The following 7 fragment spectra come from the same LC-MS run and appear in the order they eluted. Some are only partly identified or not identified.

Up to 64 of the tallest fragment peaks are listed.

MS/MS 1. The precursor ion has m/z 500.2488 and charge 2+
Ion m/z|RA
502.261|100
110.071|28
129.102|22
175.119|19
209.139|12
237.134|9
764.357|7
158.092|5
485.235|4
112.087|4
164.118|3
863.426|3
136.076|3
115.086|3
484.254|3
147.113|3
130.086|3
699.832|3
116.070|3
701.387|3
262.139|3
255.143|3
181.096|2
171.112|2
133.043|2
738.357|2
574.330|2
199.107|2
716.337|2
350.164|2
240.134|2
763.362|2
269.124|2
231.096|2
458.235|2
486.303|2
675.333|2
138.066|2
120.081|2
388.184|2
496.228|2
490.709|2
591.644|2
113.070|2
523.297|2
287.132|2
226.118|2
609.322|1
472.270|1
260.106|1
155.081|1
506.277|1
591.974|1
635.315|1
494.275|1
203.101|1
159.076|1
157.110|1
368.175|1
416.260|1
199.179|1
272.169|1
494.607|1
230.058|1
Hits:
1. HVMQLEKD (0.40)
Ions assigned: 110.07 -> H immonium, 209.14 -> a2, 237.13 -> b2, 262.14 -> y2, 738.36 -> b6, 350.16 -> b3-H2O, 763.36 -> y6, 496.23 -> b4, 609.32 -> b5, 368.18 -> b3

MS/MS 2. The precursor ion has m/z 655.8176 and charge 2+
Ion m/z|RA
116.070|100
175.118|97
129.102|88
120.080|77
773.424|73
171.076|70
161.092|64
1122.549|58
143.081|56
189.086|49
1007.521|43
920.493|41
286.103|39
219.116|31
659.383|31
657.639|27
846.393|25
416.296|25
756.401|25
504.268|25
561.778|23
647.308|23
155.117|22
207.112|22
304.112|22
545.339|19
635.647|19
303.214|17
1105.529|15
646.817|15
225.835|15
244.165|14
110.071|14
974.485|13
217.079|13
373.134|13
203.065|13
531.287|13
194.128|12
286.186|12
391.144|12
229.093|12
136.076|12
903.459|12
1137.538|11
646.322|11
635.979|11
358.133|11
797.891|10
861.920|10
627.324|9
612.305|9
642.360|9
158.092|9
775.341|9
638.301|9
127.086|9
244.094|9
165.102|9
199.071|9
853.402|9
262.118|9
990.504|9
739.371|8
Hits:
1. STDSFNNELKR (0.99)
Elemental formula: C54H87N17O21
Backbone bonds with an ion: 10 of 10
Protein match: SWI/SNF-related matrix-associated actin-dependent regulator of chromatin subfamily E member 1 (SMARCE1, Q969G3)
Order not fixed by the main ion series: none
Ions assigned: 175.12 -> y1, 120.08 -> F immonium, 773.42 -> y6, 171.08 -> b2-H2O, 161.09 -> a2, 1122.55 -> y9, 189.09 -> b2, 1007.52 -> y8, 920.49 -> y7, 286.10 -> b3-H2O, 659.38 -> y5, 416.30 -> y3, 756.40 -> y6-NH3, 504.27 -> y8 2+, 561.78 -> y9 2+, 647.31 -> prec-NH3 2+, 304.11 -> b3, 545.34 -> y4, 303.21 -> y2, 1105.53 -> y9-NH3, 646.82 -> prec-H2O 2+, 217.08 -> int TD, 373.13 -> b4-H2O, 203.07 -> int DS, 286.19 -> y2-NH3, 391.14 -> b4, 229.09 -> int NN, 903.46 -> y7-NH3, 358.13 -> int NNE, 612.31 -> y10 2+, 642.36 -> y5-NH3, 158.09 -> y1-NH3, 244.09 -> int NE, 199.07 -> int TD-H2O, 262.12 -> int FN, 990.50 -> y8-NH3

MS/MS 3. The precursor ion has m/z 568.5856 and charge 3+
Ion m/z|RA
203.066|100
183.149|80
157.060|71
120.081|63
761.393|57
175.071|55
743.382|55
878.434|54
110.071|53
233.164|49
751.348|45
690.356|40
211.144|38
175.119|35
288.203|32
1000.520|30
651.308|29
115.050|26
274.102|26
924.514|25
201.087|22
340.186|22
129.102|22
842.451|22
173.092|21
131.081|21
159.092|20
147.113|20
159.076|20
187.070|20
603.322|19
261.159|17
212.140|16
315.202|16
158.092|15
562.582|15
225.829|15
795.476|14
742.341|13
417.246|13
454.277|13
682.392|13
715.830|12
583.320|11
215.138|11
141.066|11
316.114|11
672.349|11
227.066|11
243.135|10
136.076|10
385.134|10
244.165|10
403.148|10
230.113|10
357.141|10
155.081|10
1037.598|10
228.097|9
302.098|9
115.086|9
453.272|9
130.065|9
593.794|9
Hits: not identified

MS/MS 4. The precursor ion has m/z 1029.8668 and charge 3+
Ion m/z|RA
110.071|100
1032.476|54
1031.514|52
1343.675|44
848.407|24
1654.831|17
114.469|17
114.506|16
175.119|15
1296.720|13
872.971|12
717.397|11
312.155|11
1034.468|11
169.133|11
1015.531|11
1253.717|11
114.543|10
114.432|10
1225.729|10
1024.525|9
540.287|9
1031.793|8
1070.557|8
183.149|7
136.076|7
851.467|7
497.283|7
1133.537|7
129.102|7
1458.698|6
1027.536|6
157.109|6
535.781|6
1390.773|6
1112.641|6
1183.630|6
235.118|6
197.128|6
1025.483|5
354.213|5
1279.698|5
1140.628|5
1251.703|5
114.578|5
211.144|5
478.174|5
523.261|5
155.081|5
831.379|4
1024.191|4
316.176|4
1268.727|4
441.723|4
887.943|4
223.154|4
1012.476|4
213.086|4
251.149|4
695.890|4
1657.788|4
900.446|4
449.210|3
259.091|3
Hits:
1. (carb)-RKPDGTTTLGLLHPVDPIVGEPGYC(cam)PVR (0.25)
2. RK(carb)PDGTTTLGLLHPVDPIVGEPGYC(cam)PVR (0.15)
Ions assigned for the leading candidate: 110.07 -> H immonium, 1343.68 -> y12, 848.41 -> y7, 1654.83 -> y15, 175.12 -> y1, 1296.72 -> b12, 872.97 -> b16 2+, 717.40 -> b13 2+, 312.16 -> int PVD, 1034.47 -> y9, 169.13 -> int PV-CO, 1024.53 -> prec-NH3 3+ 13C, 540.29 -> b4, 1070.56 -> b10, 183.15 -> int PI-CO, 136.08 -> Y immonium, 1133.54 -> y10, 1458.70 -> y13, 157.11 -> y1-H2O, 535.78 -> b10 2+, 1183.63 -> b11, 235.12 -> int HP, 197.13 -> int PV, 354.21 -> y3-NH3, 1279.70 -> b12-NH3, 211.14 -> int PI, 478.17 -> int PGYC(cam), 523.26 -> b4-NH3, 155.08 -> int PG, 831.38 -> y7-NH3, 1024.19 -> prec-NH3 3+, 1268.73 -> a12, 441.72 -> b8-H2O 2+, 223.15 -> int LH-CO, 213.09 -> int PD, 251.15 -> int LH, 900.45 -> b8, 449.21 -> int HPVD

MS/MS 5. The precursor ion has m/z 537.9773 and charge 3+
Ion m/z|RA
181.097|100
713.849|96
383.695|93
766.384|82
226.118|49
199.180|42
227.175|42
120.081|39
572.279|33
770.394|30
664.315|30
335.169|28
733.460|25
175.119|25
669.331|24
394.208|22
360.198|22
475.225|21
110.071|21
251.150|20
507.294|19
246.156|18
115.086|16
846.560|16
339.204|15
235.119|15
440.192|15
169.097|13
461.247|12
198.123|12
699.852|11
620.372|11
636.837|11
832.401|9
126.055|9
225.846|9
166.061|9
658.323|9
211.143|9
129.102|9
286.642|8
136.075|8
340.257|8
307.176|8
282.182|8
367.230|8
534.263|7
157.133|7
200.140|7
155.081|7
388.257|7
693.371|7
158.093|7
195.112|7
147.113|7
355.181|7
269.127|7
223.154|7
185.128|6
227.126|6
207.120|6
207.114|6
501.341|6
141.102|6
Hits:
1. LILPAPQIPPPN(deam)NAR (0.90)
2. LILPAPQIPPPNN(deam)AR (0.05)
Elemental formula: C74H122N20O20
Backbone bonds with an ion: 10 of 14
Protein match: AT-rich interactive domain-containing protein 2 (ARID2, Q68CP9)
Order not fixed by the main ion series: P4-Q7
Ions assigned for the leading candidate: 383.70 -> y7 2+, 766.38 -> y7, 226.12 -> int PQ, 199.18 -> a2, 227.18 -> b2, 572.28 -> y5, 335.17 -> y6 2+, 733.46 -> b7, 175.12 -> y1, 669.33 -> y6, 394.21 -> int PAPQ, 360.20 -> y3, 475.23 -> y4, 507.29 -> int PAPQI, 246.16 -> y2, 339.20 -> int PQI, 169.10 -> int PA, 198.12 -> int PQ-CO, 636.84 -> y12 2+, 211.14 -> int LP, 286.64 -> y5 2+, 340.26 -> b3, 282.18 -> int LPA, 158.09 -> y1-NH3, 195.11 -> int PP, 141.10 -> int PA-CO

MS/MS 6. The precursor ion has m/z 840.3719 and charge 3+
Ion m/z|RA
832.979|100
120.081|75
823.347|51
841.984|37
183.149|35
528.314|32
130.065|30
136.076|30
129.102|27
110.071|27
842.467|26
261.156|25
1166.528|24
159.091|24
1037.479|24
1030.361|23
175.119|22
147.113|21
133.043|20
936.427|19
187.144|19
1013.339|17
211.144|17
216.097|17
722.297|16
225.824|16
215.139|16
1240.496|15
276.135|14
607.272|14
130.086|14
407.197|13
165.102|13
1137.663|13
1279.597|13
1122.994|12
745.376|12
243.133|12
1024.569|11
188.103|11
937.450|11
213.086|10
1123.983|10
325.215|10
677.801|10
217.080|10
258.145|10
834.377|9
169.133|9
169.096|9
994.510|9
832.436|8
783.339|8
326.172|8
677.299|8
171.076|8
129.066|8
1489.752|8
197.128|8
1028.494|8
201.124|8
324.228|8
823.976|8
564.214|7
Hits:
1. NTGD(-h2o)ADQWC(cam)PLLETLTDAEMEK (0.40)
2. NTGDAD(-h2o)QWC(cam)PLLETLTDAEMEK (0.40)
Protein match: SWI/SNF-related matrix-associated actin-dependent regulator of chromatin subfamily B member 1 (SMARCB1, Q12824)
Ions assigned for the leading candidate: 823.35 -> y7, 129.10 -> y1-H2O, 1166.53 -> y10, 159.09 -> W immonium, 1037.48 -> y9, 1030.36 -> b9, 147.11 -> y1, 133.04 -> C(cam) immonium, 936.43 -> y8, 1013.34 -> b9-NH3, 216.10 -> b2, 722.30 -> y6, 1240.50 -> b11, 607.27 -> y5, 130.09 -> y1-NH3, 407.20 -> y3, 1279.60 -> y11, 745.38 -> y13 2+, 188.10 -> a2, 1123.98 -> y19 2+, 258.15 -> y2-H2O, 834.38 -> prec-H2O 3+, 1489.75 -> y13, 324.23 -> int PLL

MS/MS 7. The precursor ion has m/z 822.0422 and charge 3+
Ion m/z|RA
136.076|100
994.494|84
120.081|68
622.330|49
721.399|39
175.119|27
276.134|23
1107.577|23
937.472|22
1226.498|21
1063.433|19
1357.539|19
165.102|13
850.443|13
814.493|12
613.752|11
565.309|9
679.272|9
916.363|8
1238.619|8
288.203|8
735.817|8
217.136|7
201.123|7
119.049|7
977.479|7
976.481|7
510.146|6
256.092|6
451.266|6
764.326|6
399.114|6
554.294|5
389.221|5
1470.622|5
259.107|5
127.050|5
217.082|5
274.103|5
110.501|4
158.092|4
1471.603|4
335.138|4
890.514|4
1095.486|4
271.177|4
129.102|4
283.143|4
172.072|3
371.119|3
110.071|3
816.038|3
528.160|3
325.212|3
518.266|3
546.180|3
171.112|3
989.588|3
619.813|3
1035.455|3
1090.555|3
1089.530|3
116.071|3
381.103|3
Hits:
1. FQLEDD(-h2o)GEFYMIGSEVGNYLR (0.35)
2. FQLED(-h2o)DGEFYMIGSEVGNYLR (0.35)
3. FQLEDDGE(-h2o)FYMIGSEVGNYLR (0.15)
Protein match: SWI/SNF-related matrix-associated actin-dependent regulator of chromatin subfamily B member 1 (SMARCB1, Q12824)
Ions assigned for the leading candidate: 136.08 -> Y immonium, 994.49 -> y9, 120.08 -> F immonium, 622.33 -> y5, 721.40 -> y6, 175.12 -> y1, 276.13 -> b2, 1107.58 -> y10, 937.47 -> y8, 1226.50 -> b10, 1063.43 -> b9, 1357.54 -> b11, 850.44 -> y7, 565.31 -> y4, 916.36 -> b8, 1238.62 -> y11, 288.20 -> y2, 977.48 -> y9-H2O 13C, 976.48 -> y9-H2O, 256.09 -> int GSE-H2O, 451.27 -> y3, 399.11 -> int EDD(-h2o)G, 554.29 -> y10 2+, 389.22 -> b3, 1470.62 -> b12, 259.11 -> b2-NH3, 217.08 -> int SE, 274.10 -> int GSE, 158.09 -> y1-NH3, 271.18 -> y2-NH3, 172.07 -> int GN, 816.04 -> prec-H2O 3+, 518.27 -> b4, 171.11 -> int IG, 619.81 -> y11 2+, 1090.56 -> y10-NH3

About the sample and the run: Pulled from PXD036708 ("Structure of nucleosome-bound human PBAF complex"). Organism: Homo sapiens. Recorded for this sample: strain: Expi293F; material: purified recombinant PBAF complex bound to acetylated nucleosome; treatment: DSS cross-linking with ADP-BeF3. For digestion, trypsin was used. Run on Q Exactive, fragmented with HCD.